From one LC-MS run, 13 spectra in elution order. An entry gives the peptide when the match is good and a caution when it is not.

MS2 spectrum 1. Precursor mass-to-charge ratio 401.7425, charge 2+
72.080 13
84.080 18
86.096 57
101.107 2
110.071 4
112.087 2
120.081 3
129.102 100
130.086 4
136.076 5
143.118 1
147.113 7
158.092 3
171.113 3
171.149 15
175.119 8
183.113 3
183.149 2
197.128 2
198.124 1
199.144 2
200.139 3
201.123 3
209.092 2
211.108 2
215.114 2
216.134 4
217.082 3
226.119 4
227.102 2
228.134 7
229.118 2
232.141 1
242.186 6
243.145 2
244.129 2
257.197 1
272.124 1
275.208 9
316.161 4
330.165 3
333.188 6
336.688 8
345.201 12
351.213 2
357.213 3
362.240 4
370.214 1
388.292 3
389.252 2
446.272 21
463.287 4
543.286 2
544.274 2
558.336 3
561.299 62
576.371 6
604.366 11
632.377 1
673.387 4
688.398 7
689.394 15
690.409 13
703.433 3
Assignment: IKDITGR
Confidence in the match: probable
Precursor error: -0.5 ppm | Measured neutral mass: 801.470 Da
Fragment matches: [(84.080, "immonium K-NH3"), (86.096, "immonium L/I"), (101.107, "immonium K"), (112.087, "immonium R-NH3"), (158.092, "y1-NH3"), (175.119, "y1"), (201.123, "internal-DI-CO"), (215.114, "y2-NH3"), (216.134, "internal-KD-CO"), (229.118, "internal-DI"), (232.141, "y2"), (242.186, "b2"), (244.129, "internal-KD"), (316.161, "y3-NH3"), (330.165, "internal-DIT"), (333.188, "y3"), (336.688, "y6-NH3²⁺"), (345.201, "y6²⁺"), (357.213, "b3"), (446.272, "y4"), (543.286, "y5-H2O"), (544.274, "y5-NH3"), (561.299, "y5"), (689.394, "y6")]

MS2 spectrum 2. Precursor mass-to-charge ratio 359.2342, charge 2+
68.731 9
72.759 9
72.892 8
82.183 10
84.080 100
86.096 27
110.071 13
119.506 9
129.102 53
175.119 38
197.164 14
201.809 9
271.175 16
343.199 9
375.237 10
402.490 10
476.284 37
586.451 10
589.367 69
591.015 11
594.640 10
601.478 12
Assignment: KGGLKSK
Confidence in the match: uncertain
Measured neutral mass: 716.454 Da
Fragment matches: [(84.080, "immonium K-NH3"), (86.096, "immonium L/I"), (129.102, "y1-H2O"), (589.367, "y6")]

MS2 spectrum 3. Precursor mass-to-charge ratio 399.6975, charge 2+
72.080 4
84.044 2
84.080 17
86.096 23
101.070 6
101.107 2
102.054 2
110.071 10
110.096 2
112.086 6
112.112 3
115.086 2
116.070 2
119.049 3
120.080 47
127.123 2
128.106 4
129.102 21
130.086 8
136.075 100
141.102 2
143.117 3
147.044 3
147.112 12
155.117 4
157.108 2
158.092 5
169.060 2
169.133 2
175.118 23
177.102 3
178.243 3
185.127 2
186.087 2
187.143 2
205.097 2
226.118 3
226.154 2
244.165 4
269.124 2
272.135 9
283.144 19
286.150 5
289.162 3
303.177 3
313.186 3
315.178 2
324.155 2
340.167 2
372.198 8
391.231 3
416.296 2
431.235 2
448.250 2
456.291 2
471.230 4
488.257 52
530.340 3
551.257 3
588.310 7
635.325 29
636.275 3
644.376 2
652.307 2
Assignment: none found
Measured neutral mass: 797.380 Da

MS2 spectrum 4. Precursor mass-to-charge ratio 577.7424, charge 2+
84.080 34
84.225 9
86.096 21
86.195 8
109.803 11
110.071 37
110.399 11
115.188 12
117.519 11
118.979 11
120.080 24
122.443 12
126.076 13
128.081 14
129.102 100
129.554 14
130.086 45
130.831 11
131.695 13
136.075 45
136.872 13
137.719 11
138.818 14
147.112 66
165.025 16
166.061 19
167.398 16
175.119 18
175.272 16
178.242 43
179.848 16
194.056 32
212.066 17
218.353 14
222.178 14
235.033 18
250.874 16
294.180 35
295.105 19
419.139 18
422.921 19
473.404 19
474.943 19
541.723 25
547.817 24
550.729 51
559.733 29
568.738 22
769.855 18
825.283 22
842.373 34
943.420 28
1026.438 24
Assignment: unknown
Measured neutral mass: 1153.470 Da

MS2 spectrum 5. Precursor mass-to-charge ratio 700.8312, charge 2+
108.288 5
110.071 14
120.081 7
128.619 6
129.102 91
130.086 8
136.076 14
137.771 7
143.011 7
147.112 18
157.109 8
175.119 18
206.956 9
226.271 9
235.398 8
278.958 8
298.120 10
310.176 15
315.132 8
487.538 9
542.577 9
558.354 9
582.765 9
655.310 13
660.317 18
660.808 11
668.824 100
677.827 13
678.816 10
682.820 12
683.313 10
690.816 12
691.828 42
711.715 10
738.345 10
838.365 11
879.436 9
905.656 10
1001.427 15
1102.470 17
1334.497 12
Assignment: unknown
Measured neutral mass: 1399.648 Da

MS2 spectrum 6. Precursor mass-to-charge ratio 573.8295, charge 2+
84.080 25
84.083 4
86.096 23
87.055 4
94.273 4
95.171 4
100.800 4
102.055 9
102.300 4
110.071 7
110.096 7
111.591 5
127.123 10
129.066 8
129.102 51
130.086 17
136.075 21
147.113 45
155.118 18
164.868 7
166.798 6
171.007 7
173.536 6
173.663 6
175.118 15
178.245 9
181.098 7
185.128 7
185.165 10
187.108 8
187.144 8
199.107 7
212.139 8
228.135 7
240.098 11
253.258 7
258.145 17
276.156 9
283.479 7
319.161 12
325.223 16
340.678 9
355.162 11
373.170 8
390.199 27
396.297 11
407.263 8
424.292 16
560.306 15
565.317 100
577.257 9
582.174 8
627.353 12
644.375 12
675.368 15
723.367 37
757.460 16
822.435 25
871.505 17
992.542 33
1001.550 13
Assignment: no peptide assigned
Measured neutral mass: 1145.644 Da

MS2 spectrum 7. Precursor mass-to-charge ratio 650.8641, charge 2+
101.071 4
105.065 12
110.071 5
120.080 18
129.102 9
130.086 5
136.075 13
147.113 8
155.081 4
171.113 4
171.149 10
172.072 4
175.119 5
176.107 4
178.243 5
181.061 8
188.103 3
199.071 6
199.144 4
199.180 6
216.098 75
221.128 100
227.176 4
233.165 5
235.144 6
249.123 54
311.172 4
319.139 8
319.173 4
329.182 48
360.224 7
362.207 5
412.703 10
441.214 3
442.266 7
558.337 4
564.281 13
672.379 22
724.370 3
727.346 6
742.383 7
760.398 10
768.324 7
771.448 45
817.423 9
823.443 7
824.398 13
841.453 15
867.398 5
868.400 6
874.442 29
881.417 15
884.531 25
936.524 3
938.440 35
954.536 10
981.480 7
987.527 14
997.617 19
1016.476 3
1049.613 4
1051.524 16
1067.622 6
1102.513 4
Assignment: no reliable match
Measured neutral mass: 1299.714 Da
Seems to contain ions of: TFLGGPYGM(ox)NVK, 2+, precursor 650.32. Ions: y1 147.113, b2 249.123, y3 360.224, b3 362.207, y5 564.281, y6 727.346, y7 824.398, y8 881.417, y9 938.440, y10 1051.524

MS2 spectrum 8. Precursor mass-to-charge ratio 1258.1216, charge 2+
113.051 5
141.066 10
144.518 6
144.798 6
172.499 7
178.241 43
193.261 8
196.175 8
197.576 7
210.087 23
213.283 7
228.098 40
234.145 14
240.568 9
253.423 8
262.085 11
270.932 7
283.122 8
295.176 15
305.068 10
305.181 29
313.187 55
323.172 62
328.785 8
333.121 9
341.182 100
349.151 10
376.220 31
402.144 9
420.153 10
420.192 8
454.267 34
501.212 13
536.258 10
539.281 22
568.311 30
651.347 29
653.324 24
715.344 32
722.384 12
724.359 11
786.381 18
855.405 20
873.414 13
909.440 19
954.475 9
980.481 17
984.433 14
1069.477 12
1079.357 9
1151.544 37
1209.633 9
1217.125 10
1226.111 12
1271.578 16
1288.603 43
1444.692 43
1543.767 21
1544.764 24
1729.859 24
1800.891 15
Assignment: none found
Measured neutral mass: 2514.229 Da

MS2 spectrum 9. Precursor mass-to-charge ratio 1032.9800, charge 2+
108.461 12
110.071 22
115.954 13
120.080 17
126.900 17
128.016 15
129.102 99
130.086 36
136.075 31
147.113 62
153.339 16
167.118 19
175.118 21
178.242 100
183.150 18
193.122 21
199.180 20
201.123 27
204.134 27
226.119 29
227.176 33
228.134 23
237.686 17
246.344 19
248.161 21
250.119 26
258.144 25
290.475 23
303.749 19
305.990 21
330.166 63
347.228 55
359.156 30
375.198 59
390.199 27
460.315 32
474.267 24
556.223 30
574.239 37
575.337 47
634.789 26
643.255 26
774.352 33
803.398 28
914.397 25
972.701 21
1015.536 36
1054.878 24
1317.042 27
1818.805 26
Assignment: no confident match
Measured neutral mass: 2063.945 Da

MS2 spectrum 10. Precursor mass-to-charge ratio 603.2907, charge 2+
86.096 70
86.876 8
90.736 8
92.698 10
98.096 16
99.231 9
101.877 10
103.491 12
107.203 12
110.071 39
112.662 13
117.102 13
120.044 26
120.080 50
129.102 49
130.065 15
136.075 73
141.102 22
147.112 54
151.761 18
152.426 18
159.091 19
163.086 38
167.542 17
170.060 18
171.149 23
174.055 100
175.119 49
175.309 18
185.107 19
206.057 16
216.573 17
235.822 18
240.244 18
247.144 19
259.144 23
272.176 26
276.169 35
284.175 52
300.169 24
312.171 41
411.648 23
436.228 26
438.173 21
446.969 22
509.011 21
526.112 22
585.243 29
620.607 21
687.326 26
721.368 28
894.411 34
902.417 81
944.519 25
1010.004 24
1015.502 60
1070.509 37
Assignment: no peptide assigned
Measured neutral mass: 1204.567 Da

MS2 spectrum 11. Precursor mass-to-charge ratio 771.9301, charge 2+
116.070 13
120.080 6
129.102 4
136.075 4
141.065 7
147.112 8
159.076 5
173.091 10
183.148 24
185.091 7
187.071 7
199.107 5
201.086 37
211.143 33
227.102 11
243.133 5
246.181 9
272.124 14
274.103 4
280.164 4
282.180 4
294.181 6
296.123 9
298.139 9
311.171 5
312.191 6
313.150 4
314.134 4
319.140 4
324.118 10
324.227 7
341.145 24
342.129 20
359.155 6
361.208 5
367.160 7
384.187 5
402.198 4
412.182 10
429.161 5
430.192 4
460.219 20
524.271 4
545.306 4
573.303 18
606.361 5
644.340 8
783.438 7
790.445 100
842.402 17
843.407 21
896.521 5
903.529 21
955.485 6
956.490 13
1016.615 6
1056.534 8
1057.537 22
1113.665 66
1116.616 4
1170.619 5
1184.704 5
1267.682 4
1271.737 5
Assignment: unknown
Measured neutral mass: 1541.846 Da

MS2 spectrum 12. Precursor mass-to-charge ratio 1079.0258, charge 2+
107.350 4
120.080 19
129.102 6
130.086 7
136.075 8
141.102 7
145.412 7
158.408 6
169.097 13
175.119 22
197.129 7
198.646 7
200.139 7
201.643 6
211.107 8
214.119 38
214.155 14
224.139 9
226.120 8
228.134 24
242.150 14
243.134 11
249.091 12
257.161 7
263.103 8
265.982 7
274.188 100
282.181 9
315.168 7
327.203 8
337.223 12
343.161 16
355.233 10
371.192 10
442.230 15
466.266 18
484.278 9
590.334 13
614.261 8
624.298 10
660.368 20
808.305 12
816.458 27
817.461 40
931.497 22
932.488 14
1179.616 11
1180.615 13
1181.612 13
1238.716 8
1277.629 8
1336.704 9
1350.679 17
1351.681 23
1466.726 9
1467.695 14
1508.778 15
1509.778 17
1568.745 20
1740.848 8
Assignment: no reliable match
Measured neutral mass: 2156.037 Da

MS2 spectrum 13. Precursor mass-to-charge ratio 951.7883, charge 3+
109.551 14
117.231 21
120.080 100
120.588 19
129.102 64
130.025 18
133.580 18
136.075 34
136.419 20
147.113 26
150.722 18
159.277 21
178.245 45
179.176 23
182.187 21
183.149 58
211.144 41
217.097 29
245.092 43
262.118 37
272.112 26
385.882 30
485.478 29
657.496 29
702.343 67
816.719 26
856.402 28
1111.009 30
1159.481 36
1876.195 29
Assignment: no confident match
Measured neutral mass: 2852.343 Da

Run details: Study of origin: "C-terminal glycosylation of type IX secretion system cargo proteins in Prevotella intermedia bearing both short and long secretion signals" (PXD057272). The sample material stems from Prevotella intermedia ATCC 25611 = DSM 20706. Protease used: trypsin. Mass spectrometer used: Orbitrap Fusion Lumos.